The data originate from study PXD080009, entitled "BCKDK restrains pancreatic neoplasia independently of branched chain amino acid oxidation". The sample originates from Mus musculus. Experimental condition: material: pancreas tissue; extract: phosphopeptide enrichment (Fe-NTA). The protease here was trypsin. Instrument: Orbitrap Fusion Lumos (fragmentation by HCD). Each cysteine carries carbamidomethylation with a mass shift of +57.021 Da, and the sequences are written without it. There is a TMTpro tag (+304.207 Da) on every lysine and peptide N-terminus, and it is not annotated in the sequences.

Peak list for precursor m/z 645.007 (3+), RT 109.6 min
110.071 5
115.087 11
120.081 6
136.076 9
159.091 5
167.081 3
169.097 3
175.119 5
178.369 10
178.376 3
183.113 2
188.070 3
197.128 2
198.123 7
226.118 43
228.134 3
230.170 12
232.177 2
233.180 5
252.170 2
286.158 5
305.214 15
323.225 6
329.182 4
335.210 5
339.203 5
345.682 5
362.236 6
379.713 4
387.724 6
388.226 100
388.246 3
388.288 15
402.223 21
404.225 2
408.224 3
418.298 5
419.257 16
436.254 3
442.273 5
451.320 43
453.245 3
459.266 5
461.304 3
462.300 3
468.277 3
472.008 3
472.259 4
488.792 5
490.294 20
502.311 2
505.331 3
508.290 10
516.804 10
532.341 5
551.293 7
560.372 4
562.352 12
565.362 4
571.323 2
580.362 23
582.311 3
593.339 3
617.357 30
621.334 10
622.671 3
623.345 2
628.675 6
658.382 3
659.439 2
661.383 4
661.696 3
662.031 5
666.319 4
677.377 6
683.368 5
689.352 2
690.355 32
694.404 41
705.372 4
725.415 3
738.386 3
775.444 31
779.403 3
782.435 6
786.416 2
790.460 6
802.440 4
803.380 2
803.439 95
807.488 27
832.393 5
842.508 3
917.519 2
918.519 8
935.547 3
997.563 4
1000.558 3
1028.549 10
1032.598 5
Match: NAMS[+79.9663]LPQLNEK
Conf.: 0.99
Close rivals: n/a
Formula: C68[13C]14H140N17[15N]4O27PS | Backbone bonds with an ion: 9 of 10 | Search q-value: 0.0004 | Protein's organism: Mus musculus
Fragment matches:
y1+	451.32
y2+	580.36
y3+	694.40
y4+	807.49
y5+	935.55
y5++	468.28
y6+	1032.60
y6++	516.80
b1+	419.26
b2+	490.29
b3+	621.33
y2-H2O+	562.35
y3-NH3+	677.38
y4-NH3+	790.46
y5-NH3+	918.52
y6-NH3++	508.29
b4-H3PO4+	690.36
b5-H3PO4+	803.44
b7-H3PO4+	1028.55
a2+	462.30
a3+	593.34
internal-PQ-CO	198.12
internal-PQ	226.12
internal-LN	228.13
internal-LPQ	339.20
internal-PQLN	453.25
intact tag	305.21